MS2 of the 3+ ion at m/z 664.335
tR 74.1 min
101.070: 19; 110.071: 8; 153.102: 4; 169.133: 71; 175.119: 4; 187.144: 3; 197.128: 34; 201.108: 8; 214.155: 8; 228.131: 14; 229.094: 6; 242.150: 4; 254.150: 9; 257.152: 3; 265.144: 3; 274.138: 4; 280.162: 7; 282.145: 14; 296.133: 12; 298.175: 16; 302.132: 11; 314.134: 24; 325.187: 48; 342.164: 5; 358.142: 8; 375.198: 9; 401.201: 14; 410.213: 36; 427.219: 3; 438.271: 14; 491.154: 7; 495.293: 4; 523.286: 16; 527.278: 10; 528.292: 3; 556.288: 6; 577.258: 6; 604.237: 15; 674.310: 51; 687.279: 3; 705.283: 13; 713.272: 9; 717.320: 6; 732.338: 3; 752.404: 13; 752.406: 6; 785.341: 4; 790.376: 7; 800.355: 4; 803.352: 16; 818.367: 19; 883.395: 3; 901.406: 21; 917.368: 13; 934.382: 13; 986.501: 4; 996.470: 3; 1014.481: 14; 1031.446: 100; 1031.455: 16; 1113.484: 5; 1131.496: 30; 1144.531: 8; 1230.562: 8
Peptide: [Gln->pyro-Glu]-QAVQIPVQIPMEPSDAER
Probability correct: 99%
Theoretical neutral mass: 1989.9830 Da | Backbone bonds with an ion: 9 of 17
Peak identities:
101.070: 19 Imm-Q; 110.071: 8 ?; 153.102: 4 ?; 169.133: 71 ?; 175.119: 4 y1; 187.144: 3 ?; 197.128: 34 ?; 201.108: 8 ?; 214.155: 8 ?; 228.131: 14 ?; 229.094: 6 ?; 242.150: 4 ?; 254.150: 9 a3; 257.152: 3 ?; 265.144: 3 ?; 274.138: 4 ?; 280.162: 7 ?; 282.145: 14 b3; 296.133: 12 ?; 298.175: 16 ?; 302.132: 11 ?; 314.134: 24 EPS internal; 325.187: 48 PVQ internal; 342.164: 5 ?; 358.142: 8 PME internal; 375.198: 9 y3; 401.201: 14 ?; 410.213: 36 ?; 427.219: 3 ?; 438.271: 14 VQIP internal; 491.154: 7 ?; 495.293: 4 a5; 523.286: 16 b5; 527.278: 10 ?; 528.292: 3 ?; 556.288: 6 ?; 577.258: 6 y5; 604.237: 15 ?; 674.310: 51 y6; 687.279: 3 ?; 705.283: 13 ?; 713.272: 9 ?; 717.320: 6 ?; 732.338: 3 ?; 752.404: 13 ?; 752.406: 6 ?; 785.341: 4 y7-H2O; 790.376: 7 ?; 800.355: 4 ?; 803.352: 16 y7; 818.367: 19 ?; 883.395: 3 ?; 901.406: 21 ?; 917.368: 13 y8-NH3; 934.382: 13 ?; 986.501: 4 ?; 996.470: 3 ?; 1014.481: 14 ?; 1031.446: 100 y9; 1031.455: 16 ?; 1113.484: 5 ?; 1131.496: 30 ?; 1144.531: 8 y10; 1230.562: 8 ?

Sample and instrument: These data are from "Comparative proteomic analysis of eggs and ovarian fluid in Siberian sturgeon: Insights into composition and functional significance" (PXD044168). This one is from Acipenser baerii. For digestion, trypsin was used. MS instrument: Orbitrap Exploris 480.